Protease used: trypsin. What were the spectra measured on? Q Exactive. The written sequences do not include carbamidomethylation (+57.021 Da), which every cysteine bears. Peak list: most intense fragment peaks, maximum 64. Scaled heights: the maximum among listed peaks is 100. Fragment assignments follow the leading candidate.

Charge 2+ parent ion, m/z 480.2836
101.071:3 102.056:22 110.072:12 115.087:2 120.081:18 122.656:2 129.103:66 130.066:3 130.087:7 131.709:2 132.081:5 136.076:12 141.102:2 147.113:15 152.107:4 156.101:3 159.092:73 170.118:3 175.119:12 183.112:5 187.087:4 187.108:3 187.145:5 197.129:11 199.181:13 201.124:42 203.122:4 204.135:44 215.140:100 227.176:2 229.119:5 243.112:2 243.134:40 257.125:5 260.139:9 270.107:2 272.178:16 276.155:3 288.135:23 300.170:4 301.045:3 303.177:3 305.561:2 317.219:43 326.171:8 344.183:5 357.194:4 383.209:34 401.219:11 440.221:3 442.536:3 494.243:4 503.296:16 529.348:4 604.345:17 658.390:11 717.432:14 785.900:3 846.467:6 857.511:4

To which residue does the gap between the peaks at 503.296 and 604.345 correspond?
The gap is 101.049, which matches threonine (T), residue mass 101.048.

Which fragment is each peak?
y1 147.11, y2 204.14, y3 317.22, y4 503.30, y5 604.35, y6 717.43, y7 846.47, b2 243.13, y1-H2O 129.10, y1-NH3 130.09, y2-NH3 187.11, a2 215.14, int TW-CO 260.14, int WI-CO 272.18, int TW 288.14, int WI 300.17, int ELT-H2O 326.17, int ELT 344.18, int WIG 357.19, int LTW-H2O 383.21, int LTW 401.22, immonium E 102.06, immonium W 159.09

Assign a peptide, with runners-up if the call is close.
LELTWIGK
Est. probability: 99%

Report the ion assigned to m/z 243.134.
That's b2 at m/z 243.134, in other words the first 2 residues (LE), charge 1+.

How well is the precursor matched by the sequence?
The calculated value is m/z 480.2817, and the resulting error is +4.0 ppm.

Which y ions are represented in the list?
y1, y2, y3, y4, y5, y6 and y7.

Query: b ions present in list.
b2.